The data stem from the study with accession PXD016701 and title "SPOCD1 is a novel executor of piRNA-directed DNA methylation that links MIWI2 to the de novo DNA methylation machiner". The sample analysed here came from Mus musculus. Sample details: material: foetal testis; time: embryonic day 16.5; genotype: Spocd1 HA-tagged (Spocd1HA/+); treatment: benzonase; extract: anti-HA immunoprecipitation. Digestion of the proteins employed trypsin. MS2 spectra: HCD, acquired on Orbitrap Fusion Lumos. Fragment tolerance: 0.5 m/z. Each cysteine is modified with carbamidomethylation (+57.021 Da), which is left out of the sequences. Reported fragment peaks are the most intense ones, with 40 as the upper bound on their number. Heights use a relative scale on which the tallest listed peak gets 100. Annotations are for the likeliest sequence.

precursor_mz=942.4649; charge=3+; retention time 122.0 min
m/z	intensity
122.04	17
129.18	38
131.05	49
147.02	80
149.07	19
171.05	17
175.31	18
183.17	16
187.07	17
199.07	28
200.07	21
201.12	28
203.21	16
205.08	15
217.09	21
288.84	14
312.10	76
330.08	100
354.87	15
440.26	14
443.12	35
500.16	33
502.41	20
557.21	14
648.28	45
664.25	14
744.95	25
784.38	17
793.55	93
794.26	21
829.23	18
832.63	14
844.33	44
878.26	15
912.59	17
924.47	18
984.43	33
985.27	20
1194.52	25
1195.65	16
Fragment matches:
354.87 → y5^2
984.43 → y7
1194.52 → y9
201.12 → b2
330.08 → b3
443.12 → b4
500.16 → b5
312.10 → b3-H2O
912.59 → y15^2 or b19-H2O^2
985.27 → y7 M+1
1195.65 → y9 M+1
Potential peptides:
1. [+42.0106]-ASELGAGDDGSSTELAKPLYLQYLER	90%
Elemental formula: C123H193N31O45
Calculated mass: 2824.3767 Da
Precursor error: -1.3 ppm
Explained intensity: 34%
Protein's organism: Mus musculus
Neutral mass: 2824.373 Da